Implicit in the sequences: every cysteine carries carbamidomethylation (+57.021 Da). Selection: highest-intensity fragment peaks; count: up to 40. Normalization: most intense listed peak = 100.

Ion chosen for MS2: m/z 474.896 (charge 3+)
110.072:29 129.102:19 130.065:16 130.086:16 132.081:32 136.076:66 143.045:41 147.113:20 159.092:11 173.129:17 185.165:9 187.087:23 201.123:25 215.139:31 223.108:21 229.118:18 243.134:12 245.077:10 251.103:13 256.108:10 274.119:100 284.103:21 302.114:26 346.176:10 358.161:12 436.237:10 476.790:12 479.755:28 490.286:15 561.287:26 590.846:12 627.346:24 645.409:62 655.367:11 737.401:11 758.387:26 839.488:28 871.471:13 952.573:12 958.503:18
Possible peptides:
1) DWYSLMHTIEK: confident, 99%
Formula: C65H95N15O19S
Protein match: Stringent starvation protein A (sspA, A0A6L9JJN5)
Protein positions: 109-119
Species: Photorhabdus laumondii
Measured neutral mass: 1421.666 Da
Fragment annotation:
110.072 29 imm(H)
129.102 19 y(1)-H2O
130.065 16 ?
130.086 16 y(1)-NH3
132.081 32 ?
136.076 66 imm(Y)
143.045 41 ?
147.113 20 y(1)
159.092 11 imm(W)
173.129 17 internal-SL-CO
185.165 9 ?
187.087 23 ?
201.123 25 internal-SL
215.139 31 internal-TI
223.108 21 internal-YS-CO
229.118 18 ?
243.134 12 internal-IE
245.077 10 ?
251.103 13 internal-YS
256.108 10 ?
274.119 100 a(2)
284.103 21 b(2)-H2O
302.114 26 b(2)
346.176 10 ?
358.161 12 ?
436.237 10 y(7)++
476.790 12 ?
479.755 28 y(8)++
490.286 15 y(4)
561.287 26 y(9)++
590.846 12 ?
627.346 24 y(5)
645.409 62 ?
655.367 11 ?
737.401 11 ?
758.387 26 y(6)
839.488 28 ?
871.471 13 y(7)
952.573 12 ?
958.503 18 y(8)

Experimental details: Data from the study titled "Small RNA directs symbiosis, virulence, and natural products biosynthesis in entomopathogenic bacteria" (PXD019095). The sample under study is from Photorhabdus laumondii. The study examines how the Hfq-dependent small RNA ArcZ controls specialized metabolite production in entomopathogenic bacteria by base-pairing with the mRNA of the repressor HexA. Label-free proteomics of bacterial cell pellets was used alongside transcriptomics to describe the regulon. The enzyme used for digestion was trypsin. Instrument: Q Exactive.